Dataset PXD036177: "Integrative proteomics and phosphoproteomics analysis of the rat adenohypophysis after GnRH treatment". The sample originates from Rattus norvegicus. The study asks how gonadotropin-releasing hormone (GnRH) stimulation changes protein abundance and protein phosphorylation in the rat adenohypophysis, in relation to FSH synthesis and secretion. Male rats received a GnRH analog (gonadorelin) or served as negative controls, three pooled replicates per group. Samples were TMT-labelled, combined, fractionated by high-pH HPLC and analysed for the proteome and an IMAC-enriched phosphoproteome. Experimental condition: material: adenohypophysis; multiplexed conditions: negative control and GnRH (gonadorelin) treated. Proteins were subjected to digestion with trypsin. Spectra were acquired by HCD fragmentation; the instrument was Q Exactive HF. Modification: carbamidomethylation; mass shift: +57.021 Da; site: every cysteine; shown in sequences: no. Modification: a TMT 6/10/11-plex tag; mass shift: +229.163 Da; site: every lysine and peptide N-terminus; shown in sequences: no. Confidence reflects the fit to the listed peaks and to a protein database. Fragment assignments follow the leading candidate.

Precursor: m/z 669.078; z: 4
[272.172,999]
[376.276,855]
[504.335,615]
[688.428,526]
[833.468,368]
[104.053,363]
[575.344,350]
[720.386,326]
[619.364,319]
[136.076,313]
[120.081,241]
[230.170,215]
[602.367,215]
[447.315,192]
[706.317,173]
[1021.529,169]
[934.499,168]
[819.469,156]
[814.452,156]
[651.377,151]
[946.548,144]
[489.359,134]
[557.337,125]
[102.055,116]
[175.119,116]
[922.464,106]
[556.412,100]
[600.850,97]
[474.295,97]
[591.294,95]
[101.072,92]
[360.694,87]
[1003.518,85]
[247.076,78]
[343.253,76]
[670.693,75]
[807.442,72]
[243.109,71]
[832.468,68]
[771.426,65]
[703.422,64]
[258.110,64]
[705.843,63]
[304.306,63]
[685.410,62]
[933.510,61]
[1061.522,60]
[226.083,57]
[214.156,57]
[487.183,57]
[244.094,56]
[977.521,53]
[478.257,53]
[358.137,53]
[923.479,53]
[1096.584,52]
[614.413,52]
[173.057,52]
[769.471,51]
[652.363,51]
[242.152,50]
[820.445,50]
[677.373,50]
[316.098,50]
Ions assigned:
* 376.276 = y1+
* 504.335 = y3+
* 688.428 = b4+
* 104.053 = imm M
* 575.344 = b3+
* 619.364 = y4+
* 230.170 = whole tag
* 447.315 = y2+
* 1021.529 = b7+
* 934.499 = b6+
* 819.469 = b5+
* 557.337 = b3-H2O+
* 102.055 = imm E
* 922.464 = y7+
* 474.295 = b2+
* 101.072 = imm Q
* 1003.518 = b7-H2O+
* 247.076 = internal-MD
* 343.253 = b1+
* 807.442 = y6+
* 258.110 = internal-QE
* 487.183 = internal-NDQE
* 244.094 = internal-DQ
* 358.137 = internal-NDQ
* 173.057 = internal-DG
Peptide call: LMTIMDSMNDQELDSTDGAK
Est. probability: 99%
Modifications: only the fixed ones
Formula: C104[13C]8H187N25[15N]2O41S3
Matched intensity: 50%
Cleavages seen: 13 of 19
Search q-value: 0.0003
Residues the ladder does not order: M8-L13, S15-T16